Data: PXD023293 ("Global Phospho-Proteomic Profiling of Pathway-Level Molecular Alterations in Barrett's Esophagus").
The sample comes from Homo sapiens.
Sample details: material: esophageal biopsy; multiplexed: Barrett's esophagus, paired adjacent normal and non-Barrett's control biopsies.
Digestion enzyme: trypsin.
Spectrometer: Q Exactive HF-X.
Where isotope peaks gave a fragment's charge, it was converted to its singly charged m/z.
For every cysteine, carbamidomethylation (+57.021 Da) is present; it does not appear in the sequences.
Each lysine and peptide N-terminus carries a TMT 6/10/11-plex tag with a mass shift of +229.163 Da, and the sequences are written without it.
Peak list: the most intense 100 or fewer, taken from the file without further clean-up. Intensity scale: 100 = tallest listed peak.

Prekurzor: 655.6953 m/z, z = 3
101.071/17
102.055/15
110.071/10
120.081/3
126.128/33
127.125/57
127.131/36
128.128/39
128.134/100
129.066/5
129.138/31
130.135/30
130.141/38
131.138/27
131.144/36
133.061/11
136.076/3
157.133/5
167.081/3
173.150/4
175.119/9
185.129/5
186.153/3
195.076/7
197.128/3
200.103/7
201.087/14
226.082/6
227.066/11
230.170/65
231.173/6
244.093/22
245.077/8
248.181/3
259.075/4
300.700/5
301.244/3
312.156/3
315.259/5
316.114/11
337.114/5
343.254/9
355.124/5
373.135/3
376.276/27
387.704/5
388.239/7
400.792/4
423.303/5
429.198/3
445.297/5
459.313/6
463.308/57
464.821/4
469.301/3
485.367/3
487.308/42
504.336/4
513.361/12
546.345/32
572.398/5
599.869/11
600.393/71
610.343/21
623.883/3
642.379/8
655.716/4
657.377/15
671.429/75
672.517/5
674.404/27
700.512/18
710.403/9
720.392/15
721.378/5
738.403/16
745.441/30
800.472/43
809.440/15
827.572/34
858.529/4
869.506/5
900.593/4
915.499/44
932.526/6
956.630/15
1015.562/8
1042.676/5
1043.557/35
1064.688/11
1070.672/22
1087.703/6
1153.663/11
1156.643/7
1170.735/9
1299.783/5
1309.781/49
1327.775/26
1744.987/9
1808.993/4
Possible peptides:
1) GTVLAEDQLAQM(ox)SK	almost certain, 99%
Formula: C78[13C]8H147N19[15N]2O28S; Mass error: -0.7 ppm; Source protein: Vacuolar-sorting protein SNF8 (SNF8, Q96H20); Species: Homo sapiens
Peak labels:
- 128.13: reporter
- 671.43: b5
- 600.39: b4
- 230.17: intact tag
- 463.31: y2
- 127.13: reporter
- 915.50: b7
- 800.47: b6
- 487.31: b3
- 128.13: reporter
- 130.14: reporter
- 131.14: reporter
- 127.13: reporter
- 1043.56: b8
- 126.13: reporter
- 546.35: y3-CH4SO
- 129.14: reporter
- 745.44: y5-CH4SO
- 130.14: reporter
- 376.28: y1
- 674.40: y4-CH4SO
- 131.14: reporter
- 610.34: y3
- 101.07: immonium Q
- 738.40: y4
- 102.06: immonium E
- 809.44: y5
- 720.39: y4-H2O
- 316.11: AED internal
- 1015.56: a8
- 1156.64: b9
- 388.24: b2
- 231.17: intact tag M+1
- 459.31: a3
- 355.12: EDQ-H2O internal
- 572.40: a4
- 721.38: y4-NH3
- 445.30: y2-H2O
- 858.53: y6-CH4SO
- 373.14: EDQ internal
- 429.20: LAED internal
- 469.30: b3-H2O